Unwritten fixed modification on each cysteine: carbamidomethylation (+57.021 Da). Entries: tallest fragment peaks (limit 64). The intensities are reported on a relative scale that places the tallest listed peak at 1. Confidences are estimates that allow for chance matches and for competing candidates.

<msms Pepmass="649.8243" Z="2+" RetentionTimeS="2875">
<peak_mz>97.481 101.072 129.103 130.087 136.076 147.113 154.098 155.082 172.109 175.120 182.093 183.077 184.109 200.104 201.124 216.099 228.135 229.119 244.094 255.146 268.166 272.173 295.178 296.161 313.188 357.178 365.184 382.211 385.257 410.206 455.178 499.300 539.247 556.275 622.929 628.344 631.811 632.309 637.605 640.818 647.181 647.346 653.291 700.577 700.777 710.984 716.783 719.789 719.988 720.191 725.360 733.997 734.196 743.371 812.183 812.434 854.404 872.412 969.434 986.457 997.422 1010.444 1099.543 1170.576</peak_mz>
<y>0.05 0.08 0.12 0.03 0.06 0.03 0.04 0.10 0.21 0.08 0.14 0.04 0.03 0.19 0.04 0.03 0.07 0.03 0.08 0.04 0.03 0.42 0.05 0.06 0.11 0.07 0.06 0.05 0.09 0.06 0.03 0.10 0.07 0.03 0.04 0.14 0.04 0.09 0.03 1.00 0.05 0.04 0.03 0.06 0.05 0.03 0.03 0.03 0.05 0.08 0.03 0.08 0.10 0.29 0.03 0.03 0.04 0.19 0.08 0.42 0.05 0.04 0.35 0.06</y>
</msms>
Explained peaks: 175.120 y1 +R | 272.173 y2 +P | 385.257 y3 +L | 499.300 y4 +N | 628.344 y5 +E | 743.371 y6 +D | 872.412 y7 +E | 986.457 y8 +N | 1099.543 y9 +L | 1170.576 y10 +A | 200.104 b2 +QA | 313.188 b3 +L | 556.275 b5 +NE | 255.146 y2-NH3 | 725.360 y6-H2O | 854.404 y7-H2O | 969.434 y8-NH3 | 182.093 b2-H2O | 183.077 b2-NH3 | 295.178 b3-H2O | 296.161 b3-NH3 | 410.206 b4-NH3 | 539.247 b5-NH3 | 653.291 b6-H2O | 1010.444 b9-NH3 | 101.072 a1 | 172.109 a2 | 640.818 precursor-H2O(2+) | 216.099 internal NE-CO | 228.135 internal LN | 244.094 internal NE | 357.178 internal LNE
Best match: QALNEDENLPR
Reliability: very high, 99%
Theoretical neutral mass: 1297.6262 Da | Precursor error: +6.0 ppm | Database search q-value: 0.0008

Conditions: Peptides were produced with trypsin as the protease. Spectra were acquired by HCD fragmentation; the instrument was Q Exactive.